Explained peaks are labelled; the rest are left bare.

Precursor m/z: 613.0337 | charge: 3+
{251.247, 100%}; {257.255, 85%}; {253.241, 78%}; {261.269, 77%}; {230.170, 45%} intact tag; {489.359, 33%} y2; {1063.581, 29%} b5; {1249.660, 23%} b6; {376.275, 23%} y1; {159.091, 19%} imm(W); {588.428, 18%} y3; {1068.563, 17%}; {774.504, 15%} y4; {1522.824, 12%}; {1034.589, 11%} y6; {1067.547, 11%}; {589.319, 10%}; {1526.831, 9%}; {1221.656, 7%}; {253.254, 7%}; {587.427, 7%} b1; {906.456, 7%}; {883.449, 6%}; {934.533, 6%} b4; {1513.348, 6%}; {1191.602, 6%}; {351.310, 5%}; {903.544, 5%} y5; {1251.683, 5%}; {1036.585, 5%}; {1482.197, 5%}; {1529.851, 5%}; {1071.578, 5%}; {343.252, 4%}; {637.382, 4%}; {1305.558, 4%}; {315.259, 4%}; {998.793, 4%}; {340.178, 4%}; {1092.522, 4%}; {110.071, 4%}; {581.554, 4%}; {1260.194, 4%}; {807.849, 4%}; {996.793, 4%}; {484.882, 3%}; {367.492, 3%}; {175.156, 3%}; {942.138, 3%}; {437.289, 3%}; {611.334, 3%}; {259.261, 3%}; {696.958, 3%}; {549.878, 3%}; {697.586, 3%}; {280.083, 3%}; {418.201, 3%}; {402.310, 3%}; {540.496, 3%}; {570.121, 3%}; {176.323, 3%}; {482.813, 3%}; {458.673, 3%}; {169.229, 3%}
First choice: (tmt)-K(tmt)SEMEWVIK(tmt)
P(correct): 99%
Modifications: a TMT 6/10/11-plex tag on the N-terminus, a TMT 6/10/11-plex tag on K1 and a TMT 6/10/11-plex tag on K9
Elemental formula: C76[13C]12H144N15[15N]3O21S
Precursor error: +0.3 ppm
Bonds covered: 7 of 8
Source protein: Heterogeneous nuclear ribonucleoprotein F/H (MGAL_10B079349, A0A8B6DV60)
Measured neutral mass: 1836.079 Da

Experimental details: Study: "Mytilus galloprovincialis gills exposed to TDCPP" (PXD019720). The sample was obtained from Mytilus galloprovincialis. Sample conditions: run type: fraction series; material: gills; mixed conditions: control, solvent control (acetone) and TDCPP 10 µg/L at 7 and 28 days; extract: high pH reversed-phase peptide fraction; fraction: fraction 6. The peptides come from proteins digested with trypsin. MS instrument: LTQ Orbitrap Elite.